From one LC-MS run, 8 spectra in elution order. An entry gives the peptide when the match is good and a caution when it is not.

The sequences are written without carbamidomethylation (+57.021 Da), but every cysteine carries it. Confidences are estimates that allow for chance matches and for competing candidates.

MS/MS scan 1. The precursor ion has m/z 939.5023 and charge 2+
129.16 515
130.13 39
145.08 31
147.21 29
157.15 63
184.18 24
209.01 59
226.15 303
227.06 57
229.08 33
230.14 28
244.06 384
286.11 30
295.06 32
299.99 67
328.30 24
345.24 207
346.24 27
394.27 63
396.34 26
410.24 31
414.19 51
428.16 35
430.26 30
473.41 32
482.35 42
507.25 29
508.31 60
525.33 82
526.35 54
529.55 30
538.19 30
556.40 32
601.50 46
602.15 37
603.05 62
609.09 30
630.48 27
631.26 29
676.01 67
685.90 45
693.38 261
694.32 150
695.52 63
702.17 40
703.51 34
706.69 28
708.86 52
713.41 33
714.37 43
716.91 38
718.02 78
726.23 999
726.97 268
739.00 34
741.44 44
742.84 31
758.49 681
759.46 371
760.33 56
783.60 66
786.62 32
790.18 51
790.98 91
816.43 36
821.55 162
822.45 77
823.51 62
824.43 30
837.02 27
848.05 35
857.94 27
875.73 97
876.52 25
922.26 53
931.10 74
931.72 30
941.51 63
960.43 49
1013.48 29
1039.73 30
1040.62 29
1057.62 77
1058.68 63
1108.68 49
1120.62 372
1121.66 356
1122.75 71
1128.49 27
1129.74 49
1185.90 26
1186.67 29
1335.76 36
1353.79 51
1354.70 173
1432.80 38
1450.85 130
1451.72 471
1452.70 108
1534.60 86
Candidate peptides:
1) ALDKPPAGAPSDPSTKPTK - 98%
Order taken from the database: A1-K4, P6-A7, G8-A9, P10-D12, P13-T15, P17-T18
Fragment annotation:
* 129.16 = y1-H2O
* 147.21 = y1
* 157.15 = a2
* 328.30 = y3-NH3
* 345.24 = y3
* 410.24 = b4-H2O
* 473.41 = y4
* 507.25 = b5-H2O
* 508.31 = b5-NH3
* 525.33 = b5
* 556.40 = y5-H2O
* 693.38 = b7
* 694.32 = b7+i
* 726.23 = y15²⁺
* 741.44 = y7-NH3
* 758.49 = y7
* 759.46 = y7+i
* 821.55 = b9
* 822.45 = b9+i
* 1057.62 = y10
* 1058.68 = y10+i
* 1120.62 = b12
* 1335.76 = y14-H2O
* 1353.79 = y14
* 1432.80 = y15-H2O
* 1450.85 = y15

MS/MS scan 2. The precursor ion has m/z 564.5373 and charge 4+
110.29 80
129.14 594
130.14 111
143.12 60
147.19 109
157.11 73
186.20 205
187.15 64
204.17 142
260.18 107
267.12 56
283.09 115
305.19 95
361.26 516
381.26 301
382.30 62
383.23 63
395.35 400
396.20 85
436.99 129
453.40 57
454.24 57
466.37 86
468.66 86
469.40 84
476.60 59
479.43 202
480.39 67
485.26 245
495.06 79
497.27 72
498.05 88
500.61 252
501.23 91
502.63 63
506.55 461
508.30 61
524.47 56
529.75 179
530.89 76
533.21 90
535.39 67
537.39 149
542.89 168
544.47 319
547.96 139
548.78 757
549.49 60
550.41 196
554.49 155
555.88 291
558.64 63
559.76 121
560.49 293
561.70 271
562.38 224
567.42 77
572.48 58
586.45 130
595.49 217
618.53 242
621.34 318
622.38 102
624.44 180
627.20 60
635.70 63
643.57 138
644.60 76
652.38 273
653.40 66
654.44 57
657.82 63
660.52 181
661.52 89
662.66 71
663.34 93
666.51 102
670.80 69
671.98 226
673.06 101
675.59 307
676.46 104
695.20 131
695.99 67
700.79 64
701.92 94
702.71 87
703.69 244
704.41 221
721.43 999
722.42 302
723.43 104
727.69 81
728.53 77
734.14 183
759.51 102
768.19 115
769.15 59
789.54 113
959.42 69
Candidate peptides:
1) RPVIEGHM(ox)GELNGKPSTMTGK - 99%
Order taken from the database: R1-I4, E10-L11, G13-K14, T17-M18
Fragment annotation:
* 110.29 = immonium H
* 129.14 = a1 or y1-H2O
* 147.19 = y1
* 186.20 = y2-H2O
* 204.17 = y2
* 305.19 = y3
* 361.26 = y7²⁺
* 395.35 = b7²⁺
* 466.37 = b4
* 497.27 = b9²⁺
* 537.39 = y5
* 595.49 = b5
* 618.53 = b11²⁺
* 624.44 = y6
* 652.38 = b6
* 653.40 = b6+i
* 660.52 = y13²⁺
* 675.59 = b12²⁺
* 721.43 = y7
* 722.42 = y7+i
* 734.14 = y14²⁺
* 768.19 = b14²⁺
* 789.54 = b7

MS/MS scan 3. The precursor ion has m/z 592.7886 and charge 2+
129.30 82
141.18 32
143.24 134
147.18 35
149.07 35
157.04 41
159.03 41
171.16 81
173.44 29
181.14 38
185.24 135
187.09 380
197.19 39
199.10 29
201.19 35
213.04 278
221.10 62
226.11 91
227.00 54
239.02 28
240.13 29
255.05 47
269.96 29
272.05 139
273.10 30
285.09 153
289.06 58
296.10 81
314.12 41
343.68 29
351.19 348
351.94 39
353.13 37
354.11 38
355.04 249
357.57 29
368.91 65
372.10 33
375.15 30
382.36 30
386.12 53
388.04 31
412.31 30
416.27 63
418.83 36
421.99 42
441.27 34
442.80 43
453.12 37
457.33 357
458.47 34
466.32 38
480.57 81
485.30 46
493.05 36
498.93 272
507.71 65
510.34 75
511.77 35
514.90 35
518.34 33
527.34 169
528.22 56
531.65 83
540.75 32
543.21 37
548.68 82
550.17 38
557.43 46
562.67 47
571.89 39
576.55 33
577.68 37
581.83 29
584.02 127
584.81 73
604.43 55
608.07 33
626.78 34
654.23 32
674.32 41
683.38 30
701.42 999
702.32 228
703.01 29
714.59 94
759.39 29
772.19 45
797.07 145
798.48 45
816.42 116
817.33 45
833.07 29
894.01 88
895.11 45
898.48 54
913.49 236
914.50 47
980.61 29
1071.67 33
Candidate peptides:
1) LGTPDPSMNPR - 99%
Protein's organism: Methylorubrum extorquens | Order taken from the database: L1-G2, S7-R11
Fragment annotation:
* 143.24 = a2
* 171.16 = b2
* 272.05 = y2 or b3
* 351.19 = y6²⁺ or b4-H2O
* 457.33 = y8²⁺
* 466.32 = b5-H2O
* 498.93 = y9-H2O²⁺
* 527.34 = y10-H2O²⁺
* 584.02 = p-H2O²⁺
* 604.43 = y5
* 683.38 = y6-H2O
* 701.42 = y6
* 702.32 = y6+i
* 798.48 = y7-H2O
* 816.42 = y7
* 817.33 = y7+i
* 913.49 = y8 or b9

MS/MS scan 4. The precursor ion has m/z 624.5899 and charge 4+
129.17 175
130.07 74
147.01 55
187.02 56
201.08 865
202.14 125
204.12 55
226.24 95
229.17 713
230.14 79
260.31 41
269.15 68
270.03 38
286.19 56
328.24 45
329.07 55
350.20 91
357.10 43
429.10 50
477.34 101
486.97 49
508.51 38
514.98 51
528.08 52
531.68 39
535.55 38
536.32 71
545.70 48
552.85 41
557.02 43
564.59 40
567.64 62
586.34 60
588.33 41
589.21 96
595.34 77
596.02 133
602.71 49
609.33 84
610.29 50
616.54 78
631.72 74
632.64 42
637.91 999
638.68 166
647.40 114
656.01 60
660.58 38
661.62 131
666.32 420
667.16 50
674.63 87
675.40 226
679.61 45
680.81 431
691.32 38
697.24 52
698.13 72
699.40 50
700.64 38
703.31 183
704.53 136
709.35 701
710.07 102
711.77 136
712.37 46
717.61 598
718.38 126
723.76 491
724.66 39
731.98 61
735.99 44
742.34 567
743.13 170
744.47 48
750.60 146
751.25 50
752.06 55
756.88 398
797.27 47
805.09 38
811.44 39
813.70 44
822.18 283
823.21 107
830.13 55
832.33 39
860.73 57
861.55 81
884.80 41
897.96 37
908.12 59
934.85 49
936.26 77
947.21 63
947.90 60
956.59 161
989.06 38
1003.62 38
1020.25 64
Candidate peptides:
1) LSGVAGVTAPRLDLERSATGSGGAPR - 70%
2) something unlisted - 30%
Fragment annotation:
* 201.08 = b2
* 229.17 = y5²⁺
* 357.10 = b4
* 680.81 = b21³⁺
* 742.34 = b24³⁺
* 822.18 = y16²⁺
* 956.59 = y19²⁺

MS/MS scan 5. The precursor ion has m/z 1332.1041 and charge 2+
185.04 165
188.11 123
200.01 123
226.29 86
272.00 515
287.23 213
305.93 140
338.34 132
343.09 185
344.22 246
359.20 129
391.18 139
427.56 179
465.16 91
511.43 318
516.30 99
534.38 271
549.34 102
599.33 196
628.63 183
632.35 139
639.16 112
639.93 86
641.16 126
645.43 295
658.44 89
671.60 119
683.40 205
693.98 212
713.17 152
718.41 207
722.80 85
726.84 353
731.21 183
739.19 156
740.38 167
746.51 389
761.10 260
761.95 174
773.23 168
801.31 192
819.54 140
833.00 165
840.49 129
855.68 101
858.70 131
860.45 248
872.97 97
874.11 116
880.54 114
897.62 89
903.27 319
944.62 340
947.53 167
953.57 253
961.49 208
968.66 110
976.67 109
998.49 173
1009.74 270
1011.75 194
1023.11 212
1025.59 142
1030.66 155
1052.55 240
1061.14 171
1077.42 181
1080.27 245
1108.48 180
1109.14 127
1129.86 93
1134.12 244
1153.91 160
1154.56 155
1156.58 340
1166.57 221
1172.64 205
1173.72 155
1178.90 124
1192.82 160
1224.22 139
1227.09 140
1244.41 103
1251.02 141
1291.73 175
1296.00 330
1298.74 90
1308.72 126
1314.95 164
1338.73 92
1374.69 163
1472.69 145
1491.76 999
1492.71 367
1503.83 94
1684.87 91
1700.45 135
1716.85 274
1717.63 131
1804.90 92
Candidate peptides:
1) SEDPDGMAGSPQPGPSQGEVQTPAAPR - 90%
Order taken from the database: S1-E2, P4-G9, P11-Q12, P13-Q17, E19-V20, Q21-T22, P23-A24, P26-R27
Fragment annotation:
* 272.00 = y2
* 343.09 = y3
* 511.43 = y5
* 516.30 = a5
* 740.38 = y7
* 746.51 = y15²⁺
* 860.45 = b9
* 947.53 = b10
* 968.66 = y9
* 1025.59 = y10
* 1154.56 = b12-H2O
* 1166.57 = y24²⁺
* 1172.64 = b12
* 1173.72 = b12+i
* 1224.22 = y25²⁺
* 1491.76 = y15
* 1492.71 = y15+i
* 1716.85 = y17

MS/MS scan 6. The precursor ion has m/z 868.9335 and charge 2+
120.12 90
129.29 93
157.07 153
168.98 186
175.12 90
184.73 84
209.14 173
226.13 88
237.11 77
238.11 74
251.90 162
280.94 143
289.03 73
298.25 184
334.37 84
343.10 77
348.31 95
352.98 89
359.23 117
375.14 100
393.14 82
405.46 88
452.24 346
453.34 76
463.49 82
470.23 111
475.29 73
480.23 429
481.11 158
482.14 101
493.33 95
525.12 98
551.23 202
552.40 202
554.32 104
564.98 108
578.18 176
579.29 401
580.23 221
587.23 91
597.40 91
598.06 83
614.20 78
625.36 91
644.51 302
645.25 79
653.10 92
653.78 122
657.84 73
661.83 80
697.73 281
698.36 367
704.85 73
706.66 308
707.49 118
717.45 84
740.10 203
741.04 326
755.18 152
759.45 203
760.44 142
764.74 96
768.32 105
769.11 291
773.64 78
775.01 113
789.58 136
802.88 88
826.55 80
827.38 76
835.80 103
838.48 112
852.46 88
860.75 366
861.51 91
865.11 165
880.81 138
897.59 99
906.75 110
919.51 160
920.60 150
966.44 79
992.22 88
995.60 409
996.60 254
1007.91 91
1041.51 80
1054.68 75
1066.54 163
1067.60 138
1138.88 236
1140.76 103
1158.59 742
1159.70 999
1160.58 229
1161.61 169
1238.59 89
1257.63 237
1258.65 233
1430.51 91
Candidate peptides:
1) DLNHVYTSTPALYSR - 99%
Protein's organism: Methylorubrum extorquens | Order taken from the database: D1-N3, T7-S14
Fragment annotation:
* 157.07 = y1-H2O
* 175.12 = y1
* 343.10 = b3
* 452.24 = a4
* 480.23 = b4
* 481.11 = b4+i
* 551.23 = a5
* 579.29 = b5
* 860.75 = p-NH3²⁺
* 995.60 = y9
* 996.60 = y9+i
* 1158.59 = y10
* 1257.63 = y11
* 1258.65 = y11+i

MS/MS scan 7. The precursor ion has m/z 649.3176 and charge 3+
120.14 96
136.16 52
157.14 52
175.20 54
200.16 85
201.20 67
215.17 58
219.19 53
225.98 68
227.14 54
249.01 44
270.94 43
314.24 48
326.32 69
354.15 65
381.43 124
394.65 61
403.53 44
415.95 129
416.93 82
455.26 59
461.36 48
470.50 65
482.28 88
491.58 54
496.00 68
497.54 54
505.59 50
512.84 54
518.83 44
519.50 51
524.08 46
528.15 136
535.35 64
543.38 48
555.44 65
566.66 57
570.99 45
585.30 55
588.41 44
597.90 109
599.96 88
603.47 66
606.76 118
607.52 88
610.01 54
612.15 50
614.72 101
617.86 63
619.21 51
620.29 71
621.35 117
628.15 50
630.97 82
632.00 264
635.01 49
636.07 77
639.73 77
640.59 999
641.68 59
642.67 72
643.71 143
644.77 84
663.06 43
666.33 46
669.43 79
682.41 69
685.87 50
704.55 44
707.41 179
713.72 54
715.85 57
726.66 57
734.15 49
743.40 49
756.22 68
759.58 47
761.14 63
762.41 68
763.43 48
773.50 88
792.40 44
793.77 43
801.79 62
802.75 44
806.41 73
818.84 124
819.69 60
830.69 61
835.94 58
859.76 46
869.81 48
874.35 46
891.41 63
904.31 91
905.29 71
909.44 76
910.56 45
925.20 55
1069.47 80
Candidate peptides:
1) RPDLPQVACFDTSFHR - 90%
Protein's organism: Methylorubrum extorquens | Order taken from the database: R1-L4, P5-Q6, D11-H15
Fragment annotation:
* 120.14 = immonium F
* 175.20 = y1
* 482.28 = b4
* 528.15 = y4-H2O
* 643.71 = p-H2O³⁺
* 707.41 = b6
* 762.41 = y6
* 806.41 = b7
* 909.44 = y7
* 910.56 = y7+i
* 1069.47 = y8

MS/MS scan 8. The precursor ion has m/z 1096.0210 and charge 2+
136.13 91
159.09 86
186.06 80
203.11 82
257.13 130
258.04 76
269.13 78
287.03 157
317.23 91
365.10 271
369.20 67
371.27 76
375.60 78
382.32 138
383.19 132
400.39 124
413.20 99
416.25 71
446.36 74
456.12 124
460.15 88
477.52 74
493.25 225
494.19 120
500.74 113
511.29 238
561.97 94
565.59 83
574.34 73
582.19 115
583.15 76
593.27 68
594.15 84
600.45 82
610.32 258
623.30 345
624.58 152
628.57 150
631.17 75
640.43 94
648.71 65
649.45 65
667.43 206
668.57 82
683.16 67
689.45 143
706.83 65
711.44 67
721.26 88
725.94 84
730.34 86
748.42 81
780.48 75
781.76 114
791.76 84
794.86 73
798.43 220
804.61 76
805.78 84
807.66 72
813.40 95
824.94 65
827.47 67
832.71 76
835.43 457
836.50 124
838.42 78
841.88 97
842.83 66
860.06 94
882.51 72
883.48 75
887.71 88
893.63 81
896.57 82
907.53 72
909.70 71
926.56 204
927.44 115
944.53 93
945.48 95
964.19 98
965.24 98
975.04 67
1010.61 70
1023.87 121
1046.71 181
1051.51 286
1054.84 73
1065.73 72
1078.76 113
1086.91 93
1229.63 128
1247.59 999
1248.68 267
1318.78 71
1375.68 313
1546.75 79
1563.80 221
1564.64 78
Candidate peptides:
1) ELGTQVGMGAPVSEPDYGQQK - 99%
Protein's organism: Methylorubrum extorquens | Order taken from the database: E1-L2, G3-V6, G7-M8, P11-V12, S13-E14, P15-D16, G18-K21
Fragment annotation:
* 136.13 = immonium Y
* 257.13 = y2-H2O
* 460.15 = y4
* 511.29 = b5-H2O
* 600.45 = a6
* 610.32 = b6-H2O
* 623.30 = y5
* 624.58 = y11²⁺
* 667.43 = b7-H2O
* 668.57 = b7-H2O+i
* 798.43 = b8-H2O
* 835.43 = y7
* 836.50 = y7+i
* 926.56 = b10-H2O
* 944.53 = b10
* 975.04 = y19²⁺
* 1051.51 = y9
* 1086.91 = p-H2O²⁺
* 1229.63 = y11-H2O
* 1247.59 = y11
* 1248.68 = y11+i
* 1318.78 = y12
* 1375.68 = y13
* 1546.75 = y15-NH3
* 1563.80 = y15
* 1564.64 = y15+i

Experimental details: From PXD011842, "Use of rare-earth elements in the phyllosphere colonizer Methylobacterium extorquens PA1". The sample material stems from Methylorubrum extorquens PA1. Sample conditions: strain: PA1; material: bacterial cells; setting: in planta (Arabidopsis thaliana phyllosphere). Digestion of the proteins employed trypsin. Peptides were fragmented with HCD and the spectra were recorded on Orbitrap Fusion. Low-resolution MS/MS; allow 0.5 m/z on fragment masses.